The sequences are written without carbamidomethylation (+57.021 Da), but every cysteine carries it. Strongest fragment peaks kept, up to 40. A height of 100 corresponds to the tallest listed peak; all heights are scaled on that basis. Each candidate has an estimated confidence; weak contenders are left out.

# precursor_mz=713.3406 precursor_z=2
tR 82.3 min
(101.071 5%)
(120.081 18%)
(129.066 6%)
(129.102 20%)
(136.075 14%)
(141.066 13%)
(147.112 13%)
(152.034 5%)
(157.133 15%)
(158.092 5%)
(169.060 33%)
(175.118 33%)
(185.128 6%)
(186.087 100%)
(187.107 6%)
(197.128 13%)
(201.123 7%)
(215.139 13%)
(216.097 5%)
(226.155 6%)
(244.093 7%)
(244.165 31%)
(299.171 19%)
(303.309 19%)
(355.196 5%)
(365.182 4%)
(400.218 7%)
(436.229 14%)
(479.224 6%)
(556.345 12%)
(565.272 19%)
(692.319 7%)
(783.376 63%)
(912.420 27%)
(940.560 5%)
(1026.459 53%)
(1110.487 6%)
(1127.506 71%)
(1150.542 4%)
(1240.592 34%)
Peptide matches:
1) GQITNEAFENFR (prob. 99%)
Modifications: none; Elemental formula: C62H92N18O21; Calculated monoisotopic mass: 1424.6684 Da; Precursor mass error: -1.3 ppm; Matched intensity: 73%; Observed mass: 1424.667 Da; Order not fixed by the main ion series: G1-Q2, A7-F8, N10-F11
Assignments:
* 175.118 = y1
* 436.229 = y3
* 565.272 = y4
* 783.376 = y6
* 912.420 = y7
* 1026.459 = y8
* 1127.506 = y9
* 1240.592 = y10
* 186.087 = b2
* 299.171 = b3
* 400.218 = b4
* 1110.487 = y9-NH3
* 169.060 = b2-NH3
* 158.092 = a2
* 197.128 = int(IT-H2O)
* 215.139 = int(IT)
* 216.097 = int(TN)
* 244.093 = int(NE)
* 101.071 = immonium Q
* 120.081 = immonium F

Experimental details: Protein cleavage by trypsin. Analysis was carried out on Q Exactive HF.